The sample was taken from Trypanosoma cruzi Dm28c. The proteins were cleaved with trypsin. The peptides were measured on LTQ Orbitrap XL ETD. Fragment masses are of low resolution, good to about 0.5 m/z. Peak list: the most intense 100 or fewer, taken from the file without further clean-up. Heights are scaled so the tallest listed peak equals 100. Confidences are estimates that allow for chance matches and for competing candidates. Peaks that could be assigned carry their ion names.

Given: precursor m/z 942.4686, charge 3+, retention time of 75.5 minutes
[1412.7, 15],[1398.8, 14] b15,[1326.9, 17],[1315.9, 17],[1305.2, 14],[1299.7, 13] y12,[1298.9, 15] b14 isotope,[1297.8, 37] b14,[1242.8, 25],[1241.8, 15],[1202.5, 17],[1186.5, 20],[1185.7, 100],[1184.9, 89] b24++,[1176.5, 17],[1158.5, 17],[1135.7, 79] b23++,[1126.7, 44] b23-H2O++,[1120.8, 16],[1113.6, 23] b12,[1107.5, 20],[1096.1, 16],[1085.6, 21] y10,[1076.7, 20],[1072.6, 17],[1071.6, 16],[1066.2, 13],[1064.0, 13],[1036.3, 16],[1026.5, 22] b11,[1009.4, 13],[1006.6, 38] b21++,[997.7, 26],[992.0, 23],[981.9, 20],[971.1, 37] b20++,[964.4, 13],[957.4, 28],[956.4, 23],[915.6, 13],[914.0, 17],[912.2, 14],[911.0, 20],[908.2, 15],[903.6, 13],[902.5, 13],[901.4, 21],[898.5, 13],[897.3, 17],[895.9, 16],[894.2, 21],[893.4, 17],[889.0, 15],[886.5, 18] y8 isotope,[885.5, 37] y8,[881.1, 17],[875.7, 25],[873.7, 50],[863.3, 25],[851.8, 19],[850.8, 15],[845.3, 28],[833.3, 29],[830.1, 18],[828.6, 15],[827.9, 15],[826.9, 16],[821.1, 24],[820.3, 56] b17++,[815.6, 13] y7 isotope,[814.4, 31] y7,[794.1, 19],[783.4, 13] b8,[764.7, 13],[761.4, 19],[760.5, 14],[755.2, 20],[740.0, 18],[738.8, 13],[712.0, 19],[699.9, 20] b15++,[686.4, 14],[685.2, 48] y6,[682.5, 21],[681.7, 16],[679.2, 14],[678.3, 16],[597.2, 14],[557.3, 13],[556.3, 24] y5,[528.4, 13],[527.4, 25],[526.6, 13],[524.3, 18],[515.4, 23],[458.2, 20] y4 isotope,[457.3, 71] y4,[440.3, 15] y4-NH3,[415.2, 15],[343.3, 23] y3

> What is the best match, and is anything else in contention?
SPDGALNQTAASALTQLTEAAEEVNPAR
Confidence: very high